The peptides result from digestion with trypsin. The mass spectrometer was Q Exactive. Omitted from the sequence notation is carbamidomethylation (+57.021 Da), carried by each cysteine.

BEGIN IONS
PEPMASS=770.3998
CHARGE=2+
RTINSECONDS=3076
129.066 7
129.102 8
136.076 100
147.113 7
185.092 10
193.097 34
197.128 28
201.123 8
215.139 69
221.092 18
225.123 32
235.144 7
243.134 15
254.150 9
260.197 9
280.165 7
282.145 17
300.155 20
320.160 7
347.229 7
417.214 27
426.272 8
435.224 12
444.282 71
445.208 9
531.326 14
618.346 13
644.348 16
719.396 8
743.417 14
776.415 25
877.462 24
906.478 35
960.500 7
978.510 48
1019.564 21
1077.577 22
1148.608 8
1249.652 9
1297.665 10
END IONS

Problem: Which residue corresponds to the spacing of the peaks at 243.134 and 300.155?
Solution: gap=57.021; residue=glycine (G); residue mass=57.021

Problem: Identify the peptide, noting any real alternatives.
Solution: EIGYVTTGTSSPSLK
Match probability: 0.99
Other contenders: -

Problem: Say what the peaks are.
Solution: y1-18 at 129.102; imm. Y at 136.076; y1 at 147.113; internal SP at 185.092; internal GY-28 at 193.097; internal VT at 201.123; a2 at 215.139; internal GY at 221.092; b2-18 at 225.123; b2 at 243.134; y2 at 260.197; b3-18 at 282.145; b3 at 300.155; internal GYV at 320.160; y3 at 347.229; y4-18 at 426.272; y4 at 444.282; b4-18 at 445.208; y6 at 618.346; y7 at 719.396; y8 at 776.415; y9 at 877.462; y10-18 at 960.500; y10 at 978.510; y11 at 1077.577; y13 at 1297.665

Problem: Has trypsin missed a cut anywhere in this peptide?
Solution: No site was missed.

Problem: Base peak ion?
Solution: The annotation at m/z 136.076 is imm. Y, which stands for the immonium ion of tyrosine.

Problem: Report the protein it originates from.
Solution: aminomethyltransferase (gcvT, Q73M82), residues 302 to 316.

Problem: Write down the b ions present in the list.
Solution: b2 and b3.